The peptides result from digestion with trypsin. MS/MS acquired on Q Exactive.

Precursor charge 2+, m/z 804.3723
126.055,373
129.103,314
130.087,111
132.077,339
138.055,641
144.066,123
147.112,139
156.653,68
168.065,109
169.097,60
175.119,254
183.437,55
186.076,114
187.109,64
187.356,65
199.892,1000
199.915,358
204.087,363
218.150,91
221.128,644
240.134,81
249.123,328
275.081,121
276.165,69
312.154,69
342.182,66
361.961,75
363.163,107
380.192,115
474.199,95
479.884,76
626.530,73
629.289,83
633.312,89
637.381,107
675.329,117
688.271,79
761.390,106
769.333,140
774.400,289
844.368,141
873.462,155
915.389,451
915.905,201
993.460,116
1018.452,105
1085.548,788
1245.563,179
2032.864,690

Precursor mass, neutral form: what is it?
M = (m/z − 1.00728) × 2 = 1606.730 Da.

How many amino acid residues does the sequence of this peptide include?
14 residues in total.

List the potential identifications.
TFNC[Carbamidomethyl]PDVVNEDAVK
P(correct): 0.99

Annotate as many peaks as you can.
{"y(10)": 1085.548, "a(2)": 221.128, "b(8)-H2O": 915.389, "b(2)": 249.123, "y(1)-H2O": 129.103, "y(7)": 774.400, "y(11)": 1245.563, "y(8)": 873.462, "y(1)": 147.112, "y(6)": 675.329, "y(1)-NH3": 130.087, "b(3)": 363.163, "int PDV": 312.154}

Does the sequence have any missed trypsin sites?
It has none.

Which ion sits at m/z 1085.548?
m/z 1085.548 corresponds to y(10), i.e. the last 10 residues (PDVVNEDAVK), charge 1+.

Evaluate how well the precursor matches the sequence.
The mass error is +0.2 ppm, as the calculated m/z is 804.3721.

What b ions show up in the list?
b2 and b3.